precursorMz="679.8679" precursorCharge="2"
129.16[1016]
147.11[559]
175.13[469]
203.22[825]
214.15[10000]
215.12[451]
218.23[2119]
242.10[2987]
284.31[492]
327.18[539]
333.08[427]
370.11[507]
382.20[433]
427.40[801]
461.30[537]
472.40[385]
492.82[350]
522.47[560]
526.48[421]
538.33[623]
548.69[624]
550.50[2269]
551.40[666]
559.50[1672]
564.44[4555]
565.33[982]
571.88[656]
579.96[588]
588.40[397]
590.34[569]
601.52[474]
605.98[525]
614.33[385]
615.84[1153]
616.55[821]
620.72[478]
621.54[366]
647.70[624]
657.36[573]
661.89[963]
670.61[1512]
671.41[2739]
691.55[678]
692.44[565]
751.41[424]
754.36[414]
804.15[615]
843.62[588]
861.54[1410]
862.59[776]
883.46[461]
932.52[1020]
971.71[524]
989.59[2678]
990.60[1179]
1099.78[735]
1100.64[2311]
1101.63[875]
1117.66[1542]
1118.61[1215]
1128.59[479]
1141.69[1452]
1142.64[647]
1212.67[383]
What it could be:
1. (+57.02)-ALQGAGLTEKDAK (likely)
Observed mass: 1357.721 Da
Fragment ions: y1 = 147.11; y2 = 218.23; y4 = 461.30; y5 = 590.34; y6 = 691.55; y8 = 861.54; y9 = 932.52; y10 = 989.59; y11 = 1117.66; y11 2+ = 559.50; y12 2+ = 615.84; b1 = 129.16; b2 = 242.10; b4 = 427.40; b11 = 1141.69; b12 = 1212.67; y8-H2O = 843.62; y10-H2O = 971.71; y11-H2O = 1099.78; y11-NH3 = 1100.64; y11-H2O 2+ = 550.50; b6-NH3 = 538.33; b8-H2O = 751.41; a2 = 214.15; y8 isotope = 862.59; y10 isotope = 990.60; y11-NH3 isotope = 1101.63; y11 isotope = 1118.61; b11 isotope = 1142.64

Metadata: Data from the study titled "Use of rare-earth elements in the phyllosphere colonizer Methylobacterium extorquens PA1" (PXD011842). The origin of the sample is Methylorubrum extorquens PA1. Sample conditions: strain: PA1; material: bacterial cells. Enzyme used for proteolysis: trypsin. Peptides were fragmented with HCD and the spectra were recorded on Orbitrap Fusion. Expect fragment mass errors of up to 0.5 m/z.